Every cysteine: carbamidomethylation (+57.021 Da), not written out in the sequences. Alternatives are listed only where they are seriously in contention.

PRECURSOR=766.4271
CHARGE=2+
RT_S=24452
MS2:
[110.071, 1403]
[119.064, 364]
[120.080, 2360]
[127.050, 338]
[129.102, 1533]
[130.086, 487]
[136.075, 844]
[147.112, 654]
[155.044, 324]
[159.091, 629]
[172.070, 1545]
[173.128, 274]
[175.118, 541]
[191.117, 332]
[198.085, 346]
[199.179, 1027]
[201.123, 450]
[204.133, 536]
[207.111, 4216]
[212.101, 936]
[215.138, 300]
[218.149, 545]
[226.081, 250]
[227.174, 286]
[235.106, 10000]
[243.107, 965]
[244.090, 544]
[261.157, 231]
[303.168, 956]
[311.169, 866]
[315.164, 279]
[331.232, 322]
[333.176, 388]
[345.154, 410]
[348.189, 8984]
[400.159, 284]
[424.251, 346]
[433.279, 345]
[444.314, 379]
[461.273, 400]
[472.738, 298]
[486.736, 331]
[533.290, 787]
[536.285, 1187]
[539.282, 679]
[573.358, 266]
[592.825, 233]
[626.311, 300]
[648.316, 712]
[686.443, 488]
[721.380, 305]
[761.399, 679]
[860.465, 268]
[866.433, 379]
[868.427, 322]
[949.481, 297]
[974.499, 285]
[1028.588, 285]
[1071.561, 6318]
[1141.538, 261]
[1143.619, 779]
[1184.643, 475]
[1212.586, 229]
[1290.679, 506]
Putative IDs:
- SFLIPNVLDSIEGK (fairly high, 90%)
Modifications: none
Calculated mass: 1530.8294 Da
Precursor mass error: +6.7 ppm
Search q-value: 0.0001
Measured neutral mass: 1530.840 Da
Order taken from the database: S1-F2, P5-N6, S10-I11
Marked peaks: F immonium = 120.08, y1-H2O = 129.10, y1-NH3 = 130.09, y1 = 147.11, internal SI-CO = 173.13, internal LI-CO = 199.18, internal SI = 201.12, y2 = 204.13, a2 = 207.11, internal PN = 212.10, internal LI = 227.17, b2 = 235.11, internal FL = 261.16, internal PNV = 311.17, y3-H2O = 315.16, y3 = 333.18, b3 = 348.19, internal IPNV = 424.25, a4 = 433.28, b4 = 461.27, y5 = 533.29, y10^2+ = 536.29, internal PNVLD = 539.28, y11^2+ = 592.83, internal PNVLDS = 626.31, y6 = 648.32, y7 = 761.40, y8 = 860.47, y10 = 1071.56, y11 = 1184.64

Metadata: The origin of the sample is Trichoplax sp. H2. Metaproteomics of whole Trichoplax H2 animals hosting two intracellular bacterial symbionts. Pooled samples of 10 or 30 individuals were analysed to characterise symbiont physiology. No experimental contrast between conditions is designed. The sample: material: whole animals. Protease for the digest: trypsin. Peptides were fragmented with HCD and the spectra were recorded on Q Exactive.